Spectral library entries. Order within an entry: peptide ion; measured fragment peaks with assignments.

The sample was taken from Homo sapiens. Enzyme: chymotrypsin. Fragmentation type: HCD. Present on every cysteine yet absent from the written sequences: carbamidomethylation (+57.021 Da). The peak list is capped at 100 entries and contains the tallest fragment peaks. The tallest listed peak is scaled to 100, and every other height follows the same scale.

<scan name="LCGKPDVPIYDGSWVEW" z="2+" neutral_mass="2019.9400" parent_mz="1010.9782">
<mz>159.092 178.316 183.150 186.124 188.071 201.124 205.098 211.145 213.088 229.119 258.161 270.124 274.122 286.156 298.120 312.156 316.130 331.143 334.141 346.156 374.209 411.225 415.199 430.211 433.210 440.252 446.169 459.240 465.249 489.236 497.274 522.294 545.238 573.774 615.280 629.813 630.315 633.290 657.305 658.316 662.331 671.321 674.280 692.835 698.374 701.840 708.301 742.394 770.389 771.879 772.382 775.416 780.882 782.430 785.875 791.375 794.880 795.381 800.385 801.361 819.370 832.438 835.409 835.910 867.443 886.546 900.431 918.439 929.490 978.449 980.526 994.479 1003.002 1041.435 1043.533 1047.481 1078.523 1143.590 1146.540 1158.561 1164.637 1211.578 1229.591 1245.593 1251.572 1258.617 1259.622 1315.638 1358.670 1360.671 1384.662 1402.672 1414.707 1473.705 1558.761 1560.768 1588.751 1675.818 1687.819 1688.823</mz>
<rel_int>58 10 8 11 19 12 24 9 6 23 6 10 23 8 5 16 84 9 16 13 6 5 9 6 7 5 5 14 7 18 13 5 7 6 5 5 10 8 23 8 18 9 5 12 5 9 5 9 100 8 13 5 14 7 15 6 5 7 6 7 10 10 6 8 7 5 12 14 42 25 33 8 5 5 16 13 8 20 11 13 21 5 5 23 15 16 24 13 8 6 26 33 5 10 5 5 17 5 15 17</rel_int>
<assignment>"immonium W" "" "PI-CO internal" "GK internal" "" "VE-CO internal" "y1" "PI internal" "PD internal" "VE internal" "WV-CO internal" "" "b2" "WV internal" "" "PDV internal" "y2-H2O" "b3" "y2" "CGK internal" "PIY internal" "" "y3-H2O" "GSWV internal" "y3" "KPDV internal" "DGSW internal" "b4" "" "PIYD internal" "" "PDVPI internal" "" "" "" "b11²⁺" "" "PIYDGS internal" "" "" "" "b6" "" "b13-H2O²⁺" "" "b13²⁺" "" "a7" "b7" "" "" "" "" "" "b14-H2O²⁺" "" "b14²⁺" "b14²⁺ 13C" "" "" "" "" "b15-H2O²⁺" "b15-H2O²⁺ 13C" "b8" "" "b16-NH3²⁺" "" "" "" "b9" "" "" "y8" "" "" "" "b10" "" "" "" "" "" "" "y10" "b11" "b11 13C" "b12" "" "" "b13-H2O" "b13" "" "" "" "" "b14" "" "b15" "b15 13C"</assignment>
</scan>
Certainty: 99%

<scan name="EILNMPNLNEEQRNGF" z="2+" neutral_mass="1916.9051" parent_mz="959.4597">
<mz>170.094 183.114 197.130 200.141 211.109 212.105 215.141 218.098 225.125 228.136 243.136 245.163 246.093 246.147 253.157 261.092 281.152 295.132 310.215 312.158 314.156 325.190 329.156 337.154 338.211 341.222 342.151 343.147 356.221 357.180 359.178 369.217 374.178 375.137 394.238 407.233 424.260 425.244 439.234 442.270 443.200 452.255 453.239 456.233 460.227 470.266 471.196 472.265 488.222 490.271 493.257 500.259 508.282 525.308 548.268 553.249 556.286 566.270 568.278 570.276 573.312 576.779 583.297 584.280 601.307 604.290 621.316 642.297 650.314 650.807 659.319 697.322 716.328 724.840 732.348 750.360 829.894 838.404 861.393 862.384 879.404 925.491 976.423 981.484 993.448 1095.528 1106.533 1152.551 1203.552 1220.578 1231.547 1283.586 1299.621 1300.607 1317.632 1431.650 1448.672 1545.691 1562.717 1675.802</mz>
<rel_int>3 2 3 3 1 6 29 4 5 35 32 2 5 1 2 2 7 2 2 1 1 4 1 1 15 4 2 1 12 3 6 4 2 5 6 7 4 5 3 3 2 18 7 1 1 29 4 1 10 1 13 2 8 13 1 2 2 2 3 2 3 1 16 2 20 2 13 2 2 7 28 2 3 9 1 11 1 2 2 1 9 1 3 2 18 2 7 2 1 7 2 1 3 11 100 1 12 2 9 2</rel_int>
<assignment>"" "" "" "LN-CO internal" "" "PN internal" "a2" "NM-CO internal" "b2-H2O" "LN internal" "b2" "" "NM internal" "" "" "" "" "" "" "" "" "PNL internal" "" "y3" "b3-H2O" "ILN internal" "" "NMP internal" "b3" "LNE internal" "LNM internal" "" "" "" "" "" "" "" "PNLN internal" "a4" "" "b4-H2O" "b4-NH3" "LNMP internal" "" "b4" "" "ILNM internal" "y8-H2O²⁺" "" "y4" "" "" "" "" "" "" "" "PNLNE internal" "" "a5" "" "b5-H2O" "b5-NH3" "b5" "y5-NH3" "y5" "" "y11-H2O²⁺" "y11-NH3²⁺" "y11²⁺" "PNLNEE internal" "y12-NH3²⁺" "y12²⁺" "y6-H2O" "y6" "y14-NH3²⁺" "y14²⁺" "y7-H2O" "y7-NH3" "y7" "b8" "y8-NH3" "" "y8" "" "y9" "" "y10-NH3" "y10" "" "" "y11-H2O" "y11-NH3" "y11" "y12-NH3" "y12" "y13-NH3" "y13" "y14"</assignment>
</scan>
Certainty: 99%